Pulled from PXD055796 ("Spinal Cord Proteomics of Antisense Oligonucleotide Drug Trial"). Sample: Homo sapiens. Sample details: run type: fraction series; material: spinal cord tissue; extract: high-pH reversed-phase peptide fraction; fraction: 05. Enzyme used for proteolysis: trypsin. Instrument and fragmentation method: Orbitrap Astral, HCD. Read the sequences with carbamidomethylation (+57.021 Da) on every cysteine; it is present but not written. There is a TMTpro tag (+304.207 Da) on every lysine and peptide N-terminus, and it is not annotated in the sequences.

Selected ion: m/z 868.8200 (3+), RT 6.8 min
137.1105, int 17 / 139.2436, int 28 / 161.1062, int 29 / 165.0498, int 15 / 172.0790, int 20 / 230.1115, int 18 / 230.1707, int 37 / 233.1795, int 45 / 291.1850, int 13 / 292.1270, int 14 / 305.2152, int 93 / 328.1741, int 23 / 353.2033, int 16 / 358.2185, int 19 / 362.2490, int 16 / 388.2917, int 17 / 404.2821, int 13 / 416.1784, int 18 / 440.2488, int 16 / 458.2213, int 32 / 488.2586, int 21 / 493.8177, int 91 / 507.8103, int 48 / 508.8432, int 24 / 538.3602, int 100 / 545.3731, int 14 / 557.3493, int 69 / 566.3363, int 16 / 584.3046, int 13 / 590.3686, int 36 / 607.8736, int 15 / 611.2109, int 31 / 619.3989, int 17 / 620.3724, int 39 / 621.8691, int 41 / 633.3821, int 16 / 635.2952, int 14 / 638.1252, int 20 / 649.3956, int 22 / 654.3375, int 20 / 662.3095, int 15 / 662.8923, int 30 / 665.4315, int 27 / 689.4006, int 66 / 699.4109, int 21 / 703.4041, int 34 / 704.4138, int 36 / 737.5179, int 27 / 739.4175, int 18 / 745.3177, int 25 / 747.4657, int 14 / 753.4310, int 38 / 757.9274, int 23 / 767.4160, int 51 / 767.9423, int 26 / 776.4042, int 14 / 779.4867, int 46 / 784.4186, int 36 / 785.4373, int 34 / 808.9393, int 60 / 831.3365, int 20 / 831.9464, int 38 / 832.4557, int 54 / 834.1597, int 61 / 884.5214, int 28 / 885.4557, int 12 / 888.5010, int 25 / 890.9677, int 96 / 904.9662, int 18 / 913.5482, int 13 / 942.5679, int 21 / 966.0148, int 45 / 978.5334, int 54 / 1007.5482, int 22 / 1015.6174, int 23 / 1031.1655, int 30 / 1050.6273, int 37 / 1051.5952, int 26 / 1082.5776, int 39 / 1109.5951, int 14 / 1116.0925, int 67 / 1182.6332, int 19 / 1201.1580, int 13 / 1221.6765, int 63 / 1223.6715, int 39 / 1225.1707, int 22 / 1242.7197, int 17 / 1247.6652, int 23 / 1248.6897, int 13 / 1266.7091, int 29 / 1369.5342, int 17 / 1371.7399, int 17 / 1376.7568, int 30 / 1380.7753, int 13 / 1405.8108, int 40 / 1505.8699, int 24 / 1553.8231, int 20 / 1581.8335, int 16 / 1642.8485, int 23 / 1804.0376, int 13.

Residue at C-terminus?
K = lysine.

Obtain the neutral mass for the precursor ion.
The value is 2603.438 Da, the product of (m/z − 1.00728) and 3.

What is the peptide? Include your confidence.
KYNVEYQEYLQSK 0.99

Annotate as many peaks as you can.
y2 = 538.3602, whole tag = 305.2152, b4++ = 557.3493, b3++ = 507.8103, y4 = 779.4867, b5++ = 621.8691, b6 = 1405.8108, b8++ = 831.9464, b6++ = 703.4041, b1 = 737.5179, y3-NH3 = 649.3956, y5 = 942.5679, y7-NH3 = 1182.6332, b9-NH3++ = 904.9662, b5 = 1242.7197

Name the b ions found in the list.
b1, b3, b4, b5, b6 and b8.

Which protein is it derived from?
AMSH-like protease (STAMBPL1, Q96FJ0), residues 128 to 140.

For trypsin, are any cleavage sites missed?
Yes, 1; the enzyme did not cut after K1.